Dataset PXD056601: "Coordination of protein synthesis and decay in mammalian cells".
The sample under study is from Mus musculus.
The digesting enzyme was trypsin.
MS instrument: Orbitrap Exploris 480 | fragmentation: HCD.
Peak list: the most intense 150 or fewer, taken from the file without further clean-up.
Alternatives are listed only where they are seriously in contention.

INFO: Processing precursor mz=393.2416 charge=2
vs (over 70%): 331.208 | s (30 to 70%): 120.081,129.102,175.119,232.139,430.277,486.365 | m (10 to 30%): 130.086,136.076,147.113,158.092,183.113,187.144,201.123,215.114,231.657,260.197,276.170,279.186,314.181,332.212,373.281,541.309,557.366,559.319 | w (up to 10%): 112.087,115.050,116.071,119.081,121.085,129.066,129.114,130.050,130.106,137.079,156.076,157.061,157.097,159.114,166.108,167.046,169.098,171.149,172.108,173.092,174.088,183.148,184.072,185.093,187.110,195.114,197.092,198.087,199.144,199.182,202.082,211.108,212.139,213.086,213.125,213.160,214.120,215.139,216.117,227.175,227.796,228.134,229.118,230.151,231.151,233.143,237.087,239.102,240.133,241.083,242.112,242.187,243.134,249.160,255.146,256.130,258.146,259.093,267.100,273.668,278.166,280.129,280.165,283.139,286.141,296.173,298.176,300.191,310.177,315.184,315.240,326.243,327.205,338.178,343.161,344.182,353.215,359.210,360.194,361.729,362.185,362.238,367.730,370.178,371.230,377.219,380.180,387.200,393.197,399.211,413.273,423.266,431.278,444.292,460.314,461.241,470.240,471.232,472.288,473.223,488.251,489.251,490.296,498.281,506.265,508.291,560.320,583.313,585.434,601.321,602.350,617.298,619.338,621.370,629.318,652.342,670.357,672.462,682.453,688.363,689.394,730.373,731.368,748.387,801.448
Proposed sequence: EVPSLLK (90%)
Modified residues: none
Share of listed intensity explained: 17%
Bonds covered: 5 of 6
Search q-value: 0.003
Measured neutral mass: 784.469 Da
Stretches of unproven order: E1-V2
Interpreted peaks: 129.102 (y1-H2O), 130.086 (y1-NH3), 147.113 (y1), 201.123 (a2), 211.108 (b2-H2O), 229.118 (b2), 242.187 (y2-H2O), 260.197 (y2), 279.186 (y5^2), 298.176 (a3), 373.281 (y3), 460.314 (y4), 557.366 (y5)
Likely interfering peptide: FKTIEEVVGR/3 at m/z 393.22, with 175.119 (y1), 232.139 (y2), 276.170 (b2), 331.208 (y3), 377.219 (b3), 430.277 (y4), 559.319 (y5), 688.363 (y6), 748.387 (b6), 801.448 (y7)